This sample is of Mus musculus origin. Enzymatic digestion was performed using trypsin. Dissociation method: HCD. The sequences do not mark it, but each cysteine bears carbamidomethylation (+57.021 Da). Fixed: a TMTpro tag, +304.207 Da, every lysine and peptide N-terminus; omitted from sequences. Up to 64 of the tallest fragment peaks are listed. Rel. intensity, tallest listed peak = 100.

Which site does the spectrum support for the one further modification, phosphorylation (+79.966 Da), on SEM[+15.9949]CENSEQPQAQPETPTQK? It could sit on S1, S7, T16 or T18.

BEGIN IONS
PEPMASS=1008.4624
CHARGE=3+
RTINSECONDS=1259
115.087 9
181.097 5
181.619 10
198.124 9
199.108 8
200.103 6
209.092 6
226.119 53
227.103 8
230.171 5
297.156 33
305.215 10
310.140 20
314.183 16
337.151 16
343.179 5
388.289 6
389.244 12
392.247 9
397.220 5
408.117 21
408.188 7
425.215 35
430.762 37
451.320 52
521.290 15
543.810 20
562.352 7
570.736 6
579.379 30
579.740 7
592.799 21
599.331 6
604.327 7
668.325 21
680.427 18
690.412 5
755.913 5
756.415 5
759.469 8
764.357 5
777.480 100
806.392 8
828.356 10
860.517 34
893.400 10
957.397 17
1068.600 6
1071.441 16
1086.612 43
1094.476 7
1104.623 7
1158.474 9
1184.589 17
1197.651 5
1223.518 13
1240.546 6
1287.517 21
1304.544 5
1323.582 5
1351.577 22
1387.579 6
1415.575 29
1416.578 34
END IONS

The modification must be on T16, not on T18, to fit y4²⁺ at 389.244, y3 at 680.427 and y4 at 777.480. y7²⁺ at 592.799, b8 at 1287.517 and b9 at 1415.575 can be matched with the modification on T16, but not with it on S7. There is a fit between y7²⁺ at 592.799, b3 at 668.325 and b9 at 1415.575 and T16, and none between y7²⁺ at 592.799, b3 at 668.325 and b9 at 1415.575 and S1. So it is T16: SEM[+15.9949]CENSEQPQAQPET[+79.9663]PTQK.

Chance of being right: 99%
Fragment annotation: [(451.320, "y1"), (579.379, "y2"), (680.427, "y3"), (777.480, "y4"), (389.244, "y4²⁺"), (1184.589, "y7"), (592.799, "y7²⁺"), (392.247, "b1"), (521.290, "b2"), (668.325, "b3"), (828.356, "b4"), (957.397, "b5"), (1071.441, "b6"), (1158.474, "b7"), (1287.517, "b8"), (1415.575, "b9"), (562.352, "y2-NH3"), (759.469, "y4-H2O"), (860.517, "y5-H3PO4"), (430.762, "y5-H3PO4²⁺"), (1086.612, "y7-H3PO4"), (543.810, "y7-H3PO4²⁺"), (755.913, "y11-H3PO4²⁺"), (604.327, "b3-CH4SO"), (764.357, "b4-CH4SO"), (893.400, "b5-CH4SO"), (1094.476, "b7-CH4SO"), (1223.518, "b8-CH4SO"), (1351.577, "b9-CH4SO"), (1387.579, "a9"), (181.097, "internal PT-H2O"), (198.124, "internal QP-CO"), (199.108, "internal PT"), (200.103, "internal QA"), (209.092, "internal PE-H2O"), (226.119, "internal QP"), (227.103, "internal PE"), (297.156, "internal PQA"), (408.117, "internal PET[+79.9663]"), (425.215, "internal QPQA"), (305.215, "intact tag"), (756.415, "y11-H3PO4²⁺ isotope"), (1416.578, "b9 isotope")]